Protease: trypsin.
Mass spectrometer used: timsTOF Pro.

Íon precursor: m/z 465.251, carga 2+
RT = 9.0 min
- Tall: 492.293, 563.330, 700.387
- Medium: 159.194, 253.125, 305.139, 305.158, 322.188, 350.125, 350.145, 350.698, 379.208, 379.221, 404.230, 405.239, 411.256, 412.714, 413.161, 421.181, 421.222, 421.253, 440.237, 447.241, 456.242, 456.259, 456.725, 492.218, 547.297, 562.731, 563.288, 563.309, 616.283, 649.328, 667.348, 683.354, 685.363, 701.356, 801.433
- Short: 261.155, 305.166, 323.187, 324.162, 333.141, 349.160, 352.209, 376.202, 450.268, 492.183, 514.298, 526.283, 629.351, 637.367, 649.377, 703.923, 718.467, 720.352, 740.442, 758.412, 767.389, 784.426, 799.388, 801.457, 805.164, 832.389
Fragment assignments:
ion	m/z
y2-17	305.16
y2	322.19
b3-18	349.16
b3-17	350.15
y6^2	350.70
HAAV internal	379.21
y3-17	404.23
b4-17	421.18
y3	421.25
precursor-18^2	456.24
b5-17	492.22
y4	492.29
y5	563.33
y6-17	683.35
y6	700.39
y7	801.43
Best hit: QTHAAVFR
Certainty: 99%
Next best: -
Calculated monoisotopic mass: 928.4879 Da | Cleavages seen: 6 of 7 | Peptide ends: one end was not made by the enzyme | Residues the ladder does not order: F7-R8